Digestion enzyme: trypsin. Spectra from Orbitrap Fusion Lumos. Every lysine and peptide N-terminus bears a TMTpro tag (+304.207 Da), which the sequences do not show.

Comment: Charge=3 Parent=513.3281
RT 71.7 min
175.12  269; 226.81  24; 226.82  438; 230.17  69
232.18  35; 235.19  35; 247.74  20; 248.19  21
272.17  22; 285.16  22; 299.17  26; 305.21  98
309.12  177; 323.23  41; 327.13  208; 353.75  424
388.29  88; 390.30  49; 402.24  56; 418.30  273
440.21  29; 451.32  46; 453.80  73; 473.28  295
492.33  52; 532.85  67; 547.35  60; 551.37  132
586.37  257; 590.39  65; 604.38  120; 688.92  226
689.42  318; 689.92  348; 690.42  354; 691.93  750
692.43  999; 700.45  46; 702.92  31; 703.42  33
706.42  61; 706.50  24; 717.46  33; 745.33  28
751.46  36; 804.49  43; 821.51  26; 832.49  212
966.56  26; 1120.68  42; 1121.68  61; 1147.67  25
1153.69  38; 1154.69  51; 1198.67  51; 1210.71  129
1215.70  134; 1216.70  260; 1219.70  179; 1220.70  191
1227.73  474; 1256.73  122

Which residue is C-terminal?
R, that is, arginine.

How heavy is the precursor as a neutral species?
Neutral mass: 1536.962 Da; formula: (m/z − 1.00728) × 3.

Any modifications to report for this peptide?
Nope.

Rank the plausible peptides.
LWLDVKR
Confidence: 90%
Lower-ranked matches: none

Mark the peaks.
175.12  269 y1; 226.81  24 ?; 226.82  438 ?; 230.17  69 ?
232.18  35 ?; 235.19  35 ?; 247.74  20 ?; 248.19  21 ?
272.17  22 ?; 285.16  22 ?; 299.17  26 ?; 305.21  98 whole tag
309.12  177 ?; 323.23  41 ?; 327.13  208 ?; 353.75  424 y3++
388.29  88 ?; 390.30  49 a1; 402.24  56 ?; 418.30  273 b1
440.21  29 ?; 451.32  46 ?; 453.80  73 ?; 473.28  295 ?
492.33  52 ?; 532.85  67 ?; 547.35  60 ?; 551.37  132 ?
586.37  257 b2-H2O; 590.39  65 y2-NH3; 604.38  120 b2; 688.92  226 ?
689.42  318 ?; 689.92  348 ?; 690.42  354 ?; 691.93  750 ?
692.43  999 ?; 700.45  46 ?; 702.92  31 ?; 703.42  33 ?
706.42  61 ?; 706.50  24 y3; 717.46  33 b3; 745.33  28 ?
751.46  36 ?; 804.49  43 y4-NH3; 821.51  26 y4; 832.49  212 b4
966.56  26 ?; 1120.68  42 y6; 1121.68  61 ?; 1147.67  25 ?
1153.69  38 ?; 1154.69  51 ?; 1198.67  51 ?; 1210.71  129 ?
1215.70  134 ?; 1216.70  260 ?; 1219.70  179 ?; 1220.70  191 ?
1227.73  474 ?; 1256.73  122 ?